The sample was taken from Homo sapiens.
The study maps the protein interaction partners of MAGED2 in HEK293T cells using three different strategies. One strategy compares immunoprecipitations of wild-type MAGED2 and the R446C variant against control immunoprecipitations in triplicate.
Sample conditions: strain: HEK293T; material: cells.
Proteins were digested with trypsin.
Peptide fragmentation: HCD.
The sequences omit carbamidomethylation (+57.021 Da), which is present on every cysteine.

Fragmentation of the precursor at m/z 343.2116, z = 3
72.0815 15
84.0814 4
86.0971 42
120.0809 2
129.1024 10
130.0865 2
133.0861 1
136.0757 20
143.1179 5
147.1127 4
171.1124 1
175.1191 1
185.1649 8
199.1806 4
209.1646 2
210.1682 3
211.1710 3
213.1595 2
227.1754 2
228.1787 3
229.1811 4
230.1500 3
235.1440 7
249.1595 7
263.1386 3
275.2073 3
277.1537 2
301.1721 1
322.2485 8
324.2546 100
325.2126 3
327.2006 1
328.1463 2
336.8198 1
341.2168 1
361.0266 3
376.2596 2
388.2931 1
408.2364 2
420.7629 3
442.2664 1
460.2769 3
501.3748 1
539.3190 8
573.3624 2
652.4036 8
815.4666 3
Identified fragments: 72.0815 imm(V), 84.0814 imm(K-17), 86.0971 imm(L/I), 129.1024 y(1)-18, 130.0865 y(1)-17, 136.0757 imm(Y), 147.1127 y(1), 185.1649 a(2), 213.1595 b(2), 275.2073 y(2), 376.2596 y(3), 408.2364 y(6)^2+, 539.3190 y(4), 652.4036 y(5), 815.4666 y(6)
Ranking:
1. IVYLYTKK - firm
PTMs: none; Precursor mass error: +1.6 ppm; Backbone bonds with an ion: 6 of 7; Protein match: Large ribosomal subunit protein eL34 (RPL34, P49207); Residues: 30-37; Taxon: Homo sapiens